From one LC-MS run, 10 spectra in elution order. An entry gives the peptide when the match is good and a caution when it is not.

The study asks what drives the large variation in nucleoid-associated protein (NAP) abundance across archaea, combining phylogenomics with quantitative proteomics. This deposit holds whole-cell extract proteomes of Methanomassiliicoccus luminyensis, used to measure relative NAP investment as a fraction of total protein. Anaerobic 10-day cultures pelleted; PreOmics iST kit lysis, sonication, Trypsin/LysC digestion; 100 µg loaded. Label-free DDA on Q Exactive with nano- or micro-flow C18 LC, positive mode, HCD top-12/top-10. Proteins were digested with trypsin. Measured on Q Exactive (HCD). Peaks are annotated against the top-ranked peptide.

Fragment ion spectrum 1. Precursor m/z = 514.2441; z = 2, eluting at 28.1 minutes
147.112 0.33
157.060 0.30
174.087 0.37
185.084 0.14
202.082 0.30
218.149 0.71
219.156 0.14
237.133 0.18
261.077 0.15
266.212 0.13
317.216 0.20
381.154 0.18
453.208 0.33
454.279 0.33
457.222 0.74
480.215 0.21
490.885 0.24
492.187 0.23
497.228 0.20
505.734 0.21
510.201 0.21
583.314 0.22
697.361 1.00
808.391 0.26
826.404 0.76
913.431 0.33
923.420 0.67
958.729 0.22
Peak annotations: 147.112 is y1, 174.087 is a2, 202.082 is b2, 218.149 is y2, 237.133 is int HV, 317.216 is y3, 381.154 is int NEH, 454.279 is y4, 457.222 is y8 2+, 505.734 is prec-NH3 2+, 583.314 is y5, 697.361 is y6, 808.391 is y7-H2O, 826.404 is y7, 913.431 is y8
Proposed sequence: NSENEHVAK
Assignment confidence: confident
Cleavages seen: 8 of 8; Observed mass: 1026.474 Da

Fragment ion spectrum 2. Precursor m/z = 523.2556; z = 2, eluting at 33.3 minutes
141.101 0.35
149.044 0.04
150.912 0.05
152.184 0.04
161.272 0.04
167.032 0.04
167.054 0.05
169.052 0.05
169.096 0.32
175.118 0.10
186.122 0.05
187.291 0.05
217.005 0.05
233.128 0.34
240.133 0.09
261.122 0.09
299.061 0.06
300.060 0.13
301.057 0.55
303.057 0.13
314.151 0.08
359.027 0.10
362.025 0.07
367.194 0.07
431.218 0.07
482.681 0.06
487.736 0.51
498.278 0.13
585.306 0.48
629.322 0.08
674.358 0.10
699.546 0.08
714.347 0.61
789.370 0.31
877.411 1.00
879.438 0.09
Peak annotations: 141.101 is a2, 169.096 is b2, 175.118 is y1, 233.128 is int PY-CO, 261.122 is int PY, 314.151 is b3-H2O, 487.736 is y8 2+, 498.278 is y4, 585.306 is y5, 714.347 is y6, 877.411 is y7
Proposed sequence: APYESSHVR
Assignment confidence: fairly confident
Cleavages seen: 6 of 8; Observed mass: 1044.497 Da

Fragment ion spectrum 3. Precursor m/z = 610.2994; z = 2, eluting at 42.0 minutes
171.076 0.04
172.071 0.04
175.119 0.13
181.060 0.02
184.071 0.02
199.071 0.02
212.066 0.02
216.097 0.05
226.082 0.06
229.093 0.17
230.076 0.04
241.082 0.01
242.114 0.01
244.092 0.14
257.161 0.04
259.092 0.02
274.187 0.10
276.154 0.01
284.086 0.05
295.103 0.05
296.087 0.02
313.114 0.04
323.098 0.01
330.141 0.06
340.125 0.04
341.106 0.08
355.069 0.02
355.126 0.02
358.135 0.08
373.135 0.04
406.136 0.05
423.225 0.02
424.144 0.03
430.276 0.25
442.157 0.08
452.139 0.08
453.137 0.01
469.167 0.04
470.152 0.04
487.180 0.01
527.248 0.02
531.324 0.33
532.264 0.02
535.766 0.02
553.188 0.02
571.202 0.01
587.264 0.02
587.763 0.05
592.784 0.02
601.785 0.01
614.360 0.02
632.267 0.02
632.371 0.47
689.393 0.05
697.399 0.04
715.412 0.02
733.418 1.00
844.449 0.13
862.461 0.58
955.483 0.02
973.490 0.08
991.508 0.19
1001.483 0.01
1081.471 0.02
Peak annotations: 172.071 is int GN, 175.119 is y1, 212.066 is b3-NH3, 216.097 is int NE-CO, 226.082 is int NE-H2O, 229.093 is b3, 241.082 is int EE-H2O, 244.092 is int NE, 257.161 is y2-NH3, 259.092 is int EE, 274.187 is y2, 330.141 is a4, 340.125 is b4-H2O, 341.106 is b4-NH3, 355.126 is int NEE-H2O, 358.135 is b4, 373.135 is int NEE, 423.225 is y8-NH3 2+, 430.276 is y4, 469.167 is b5-H2O, 470.152 is b5-NH3, 487.180 is b5, 531.324 is y5, 571.202 is b6-NH3, 601.785 is prec-NH3 2+, 614.360 is y6-H2O, 632.371 is y6, 715.412 is y7-H2O, 733.418 is y7, 844.449 is y8-H2O, 862.461 is y8, 973.490 is y9-H2O, 991.508 is y9
Proposed sequence: GGNEETTTGVVR
Assignment confidence: confident
Cleavages seen: 8 of 11; Observed mass: 1218.584 Da

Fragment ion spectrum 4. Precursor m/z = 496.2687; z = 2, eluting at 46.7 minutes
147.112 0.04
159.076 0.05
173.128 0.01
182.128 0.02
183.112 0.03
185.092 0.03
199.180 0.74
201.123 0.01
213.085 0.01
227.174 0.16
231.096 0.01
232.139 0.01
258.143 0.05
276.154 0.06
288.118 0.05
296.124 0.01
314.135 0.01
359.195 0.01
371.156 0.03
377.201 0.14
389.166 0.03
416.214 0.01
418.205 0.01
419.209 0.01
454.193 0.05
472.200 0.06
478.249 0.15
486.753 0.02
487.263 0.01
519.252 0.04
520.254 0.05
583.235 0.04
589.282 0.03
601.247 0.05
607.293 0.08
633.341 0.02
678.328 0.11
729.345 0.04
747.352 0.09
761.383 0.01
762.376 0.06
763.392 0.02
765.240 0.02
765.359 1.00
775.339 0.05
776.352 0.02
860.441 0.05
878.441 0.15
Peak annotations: 147.112 is y1, 159.076 is int SA, 173.128 is int LS-CO, 183.112 is int LS-H2O, 199.180 is a2, 201.123 is int LS, 213.085 is int ET-H2O, 227.174 is b2, 231.096 is int ET, 258.143 is y2-H2O, 276.154 is y2, 288.118 is int SAE, 359.195 is y3-H2O, 377.201 is y3, 389.166 is int SAET, 478.249 is y4, 487.263 is prec-H2O 2+, 589.282 is y5-H2O, 607.293 is y5, 678.328 is y6, 747.352 is y7-H2O, 765.359 is y7, 878.441 is y8
Proposed sequence: LLSAETTEK
Assignment confidence: confident
Cleavages seen: 8 of 8; Observed mass: 990.523 Da

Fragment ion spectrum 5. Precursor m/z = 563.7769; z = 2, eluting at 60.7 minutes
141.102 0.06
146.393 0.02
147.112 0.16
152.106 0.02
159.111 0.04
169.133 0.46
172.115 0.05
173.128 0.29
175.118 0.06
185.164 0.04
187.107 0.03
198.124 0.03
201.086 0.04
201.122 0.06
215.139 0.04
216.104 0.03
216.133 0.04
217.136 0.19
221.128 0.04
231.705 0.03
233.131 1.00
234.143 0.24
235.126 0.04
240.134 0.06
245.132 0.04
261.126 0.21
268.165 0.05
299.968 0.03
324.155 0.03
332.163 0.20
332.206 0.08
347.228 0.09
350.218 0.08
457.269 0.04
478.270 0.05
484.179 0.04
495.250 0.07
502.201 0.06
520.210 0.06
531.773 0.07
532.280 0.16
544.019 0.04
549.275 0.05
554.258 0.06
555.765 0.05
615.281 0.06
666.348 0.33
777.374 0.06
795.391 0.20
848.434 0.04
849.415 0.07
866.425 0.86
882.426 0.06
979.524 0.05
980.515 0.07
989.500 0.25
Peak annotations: 147.112 is y1, 201.086 is int AE, 233.131 is a2, 261.126 is b2, 268.165 is b3-CH4SO, 332.163 is b3, 531.773 is prec-CH4SO 2+, 666.348 is y6, 777.374 is y7-H2O, 795.391 is y7, 849.415 is y8-NH3, 866.425 is y8, 979.524 is y9
Proposed sequence: M(+15.99)IAESFDGLK
Assignment confidence: leaning
Observed mass: 1125.539 Da

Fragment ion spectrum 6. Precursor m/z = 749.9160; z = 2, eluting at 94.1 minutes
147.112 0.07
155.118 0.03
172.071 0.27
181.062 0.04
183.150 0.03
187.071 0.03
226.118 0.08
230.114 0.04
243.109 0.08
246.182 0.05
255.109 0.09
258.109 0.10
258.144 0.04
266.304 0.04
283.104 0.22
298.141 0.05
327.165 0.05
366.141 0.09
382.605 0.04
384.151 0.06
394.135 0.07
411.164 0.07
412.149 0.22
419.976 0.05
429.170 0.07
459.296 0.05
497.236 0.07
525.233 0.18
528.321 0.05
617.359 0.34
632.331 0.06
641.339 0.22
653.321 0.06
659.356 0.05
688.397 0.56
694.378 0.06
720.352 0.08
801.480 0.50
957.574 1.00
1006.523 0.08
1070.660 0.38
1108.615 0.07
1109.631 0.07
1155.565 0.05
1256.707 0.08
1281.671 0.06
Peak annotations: 147.112 is y1, 172.071 is b2, 187.071 is int GE, 243.109 is b3, 246.182 is y2, 258.109 is int AGE, 283.104 is b4-NH3, 411.164 is b5-H2O, 412.149 is b5-NH3, 429.170 is b5, 459.296 is y5, 525.233 is b6-NH3, 957.574 is y11, 1070.660 is y12, 1256.707 is y14
Proposed sequence: GNAGEISVLAGAGGVVK
Assignment confidence: fairly confident
Cleavages seen: 7 of 16; Observed mass: 1497.817 Da

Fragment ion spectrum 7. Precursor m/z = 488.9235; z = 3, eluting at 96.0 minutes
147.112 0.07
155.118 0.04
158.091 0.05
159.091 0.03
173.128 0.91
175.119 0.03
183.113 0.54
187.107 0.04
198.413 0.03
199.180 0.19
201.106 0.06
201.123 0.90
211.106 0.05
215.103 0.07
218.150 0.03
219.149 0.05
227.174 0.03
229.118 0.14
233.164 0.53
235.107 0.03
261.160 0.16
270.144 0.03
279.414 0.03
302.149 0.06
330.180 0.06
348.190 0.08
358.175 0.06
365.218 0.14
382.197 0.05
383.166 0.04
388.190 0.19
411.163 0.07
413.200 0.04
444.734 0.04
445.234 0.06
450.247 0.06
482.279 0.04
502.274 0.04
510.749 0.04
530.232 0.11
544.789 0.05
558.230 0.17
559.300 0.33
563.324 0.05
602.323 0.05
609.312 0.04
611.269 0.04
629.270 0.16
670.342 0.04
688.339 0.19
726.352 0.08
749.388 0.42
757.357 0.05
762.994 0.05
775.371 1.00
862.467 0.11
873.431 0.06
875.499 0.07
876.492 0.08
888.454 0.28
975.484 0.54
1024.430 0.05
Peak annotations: none
Proposed sequence: none found
Observed mass: 1463.749 Da

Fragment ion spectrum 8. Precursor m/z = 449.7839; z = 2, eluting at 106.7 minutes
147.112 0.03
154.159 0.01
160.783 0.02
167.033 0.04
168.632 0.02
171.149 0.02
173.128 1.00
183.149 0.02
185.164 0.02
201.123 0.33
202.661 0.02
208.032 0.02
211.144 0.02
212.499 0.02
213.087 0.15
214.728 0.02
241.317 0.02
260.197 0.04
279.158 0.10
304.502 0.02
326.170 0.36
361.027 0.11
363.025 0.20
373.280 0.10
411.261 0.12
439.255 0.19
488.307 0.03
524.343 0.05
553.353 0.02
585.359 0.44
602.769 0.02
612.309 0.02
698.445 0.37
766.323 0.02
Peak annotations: 147.112 is y1, 173.128 is a2, 201.123 is b2, 213.087 is int PD, 260.197 is y2, 326.170 is int PDL, 373.280 is y3, 439.255 is int PDLL, 698.445 is y6
Proposed sequence: LSPDLLIK
Assignment confidence: tentative
Observed mass: 897.553 Da

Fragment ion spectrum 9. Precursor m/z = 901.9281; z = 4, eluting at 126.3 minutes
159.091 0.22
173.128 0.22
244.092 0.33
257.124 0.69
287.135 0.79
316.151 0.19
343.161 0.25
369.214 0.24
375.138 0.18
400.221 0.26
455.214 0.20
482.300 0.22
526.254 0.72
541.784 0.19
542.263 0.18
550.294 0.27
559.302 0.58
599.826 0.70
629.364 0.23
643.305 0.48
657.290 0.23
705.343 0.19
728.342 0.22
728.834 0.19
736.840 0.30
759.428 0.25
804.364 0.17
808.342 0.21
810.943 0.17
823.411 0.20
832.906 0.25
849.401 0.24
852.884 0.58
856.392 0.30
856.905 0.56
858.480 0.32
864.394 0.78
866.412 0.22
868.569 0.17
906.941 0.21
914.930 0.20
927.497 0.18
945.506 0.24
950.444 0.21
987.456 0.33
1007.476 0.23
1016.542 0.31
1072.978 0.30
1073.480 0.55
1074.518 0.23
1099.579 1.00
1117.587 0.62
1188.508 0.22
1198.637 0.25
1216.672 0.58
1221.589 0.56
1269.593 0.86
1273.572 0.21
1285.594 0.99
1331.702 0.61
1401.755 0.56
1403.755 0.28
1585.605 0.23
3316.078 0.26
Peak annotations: 550.294 is y10-H2O 2+, 559.302 is y10 2+, 759.428 is y6, 823.411 is y15 2+, 927.497 is y8-H2O, 945.506 is y8, 1007.476 is y19-H2O 2+, 1016.542 is y9, 1099.579 is y10-H2O, 1117.587 is y10, 1401.755 is y13
Proposed sequence: GDTDVQVDGEELTLTGSNKEDVGQTAADIEQLTR
Assignment confidence: tentative
Observed mass: 3603.683 Da

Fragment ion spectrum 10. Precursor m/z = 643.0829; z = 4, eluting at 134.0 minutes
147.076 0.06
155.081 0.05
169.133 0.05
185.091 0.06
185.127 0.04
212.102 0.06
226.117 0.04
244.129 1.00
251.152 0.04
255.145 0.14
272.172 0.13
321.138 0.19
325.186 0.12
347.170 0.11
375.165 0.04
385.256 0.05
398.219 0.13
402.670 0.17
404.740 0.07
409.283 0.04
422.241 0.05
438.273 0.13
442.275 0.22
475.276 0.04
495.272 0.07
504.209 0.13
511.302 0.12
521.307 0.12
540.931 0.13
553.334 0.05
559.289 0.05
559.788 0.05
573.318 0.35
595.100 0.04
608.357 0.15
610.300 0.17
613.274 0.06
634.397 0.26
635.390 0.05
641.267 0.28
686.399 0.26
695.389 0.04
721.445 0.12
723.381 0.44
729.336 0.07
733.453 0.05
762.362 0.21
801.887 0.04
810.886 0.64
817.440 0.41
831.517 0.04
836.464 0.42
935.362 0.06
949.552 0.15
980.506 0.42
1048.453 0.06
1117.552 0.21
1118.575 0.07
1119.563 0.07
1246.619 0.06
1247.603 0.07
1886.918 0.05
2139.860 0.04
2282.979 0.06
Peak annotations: 475.276 is y8 2+, 608.357 is y5, 723.381 is y6, 801.887 is b14-H2O 2+, 810.886 is b14 2+, 836.464 is y7, 949.552 is y8
Proposed sequence: M(+15.99)IFESLPTTPRSDELIDKAFSR
Assignment confidence: tentative
Observed mass: 2568.302 Da